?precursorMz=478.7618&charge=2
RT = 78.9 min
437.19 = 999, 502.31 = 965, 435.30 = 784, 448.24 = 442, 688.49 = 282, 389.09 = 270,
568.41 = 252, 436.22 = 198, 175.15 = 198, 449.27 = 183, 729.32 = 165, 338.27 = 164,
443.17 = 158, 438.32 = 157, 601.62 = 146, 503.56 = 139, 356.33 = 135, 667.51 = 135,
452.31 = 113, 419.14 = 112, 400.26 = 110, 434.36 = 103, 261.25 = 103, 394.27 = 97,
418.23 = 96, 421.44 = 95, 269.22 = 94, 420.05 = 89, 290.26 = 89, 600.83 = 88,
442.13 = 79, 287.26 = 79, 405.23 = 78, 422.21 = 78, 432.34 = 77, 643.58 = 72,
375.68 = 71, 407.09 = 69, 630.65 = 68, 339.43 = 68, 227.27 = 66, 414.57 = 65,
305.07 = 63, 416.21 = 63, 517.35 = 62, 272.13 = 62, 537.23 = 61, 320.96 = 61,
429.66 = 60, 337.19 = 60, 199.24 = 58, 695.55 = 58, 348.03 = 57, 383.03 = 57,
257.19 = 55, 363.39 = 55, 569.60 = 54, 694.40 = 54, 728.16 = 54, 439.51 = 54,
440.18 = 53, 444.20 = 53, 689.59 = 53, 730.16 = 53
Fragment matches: 175.15 = y1 +R, 290.26 = y2 +D, 389.09 = y3 +V, 502.31 = y4 +L, 601.62 = y5 +V, 688.49 = y6 +S, 269.22 = b2 +[+43.0058]-PQ, 356.33 = b3 +S, 568.41 = b5 +VL, 667.51 = b6 +V, 272.13 = y2-H2O, 338.27 = b3-H2O, 437.19 = b4-H2O, 569.60 = b5 isotope, 689.59 = y6 isotope
Putative peptide: [+43.0058]-PQSVLVDR
Confidence: probable
Close rivals: nothing close
PTMs: carbamylation on the N-terminus | Chemical formula: C40H69N13O14 | Precursor error: +0.4 ppm | Bond coverage: 6 of 7 | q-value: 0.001 | Observed mass: 955.509 Da | Stretches of unproven order: P1-Q2

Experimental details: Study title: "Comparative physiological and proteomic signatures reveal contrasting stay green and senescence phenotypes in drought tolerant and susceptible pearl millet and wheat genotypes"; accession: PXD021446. Species in the dataset: Triticum aestivum and [Pennisetum] glaucum subsp. monodii. Comparative physiological and proteomic study of drought stress responses in drought-tolerant and susceptible genotypes of pearl millet (843-22B, ICTP8203) and wheat (White Fife, TRI 5630). Roots, leaves and seeds were collected from well-watered control and drought-stressed plants with four biological replicates per condition to define stay-green and senescence proteome signatures. Experimental condition: extract: total protein, SDS-PAGE pre-fractionated, in-gel tryptic digest. Proteins were digested with trypsin. The peptide ions were fragmented by CID; the mass spectrometer was LTQ Orbitrap Elite. Fragment masses are of low resolution, good to about 0.5 m/z.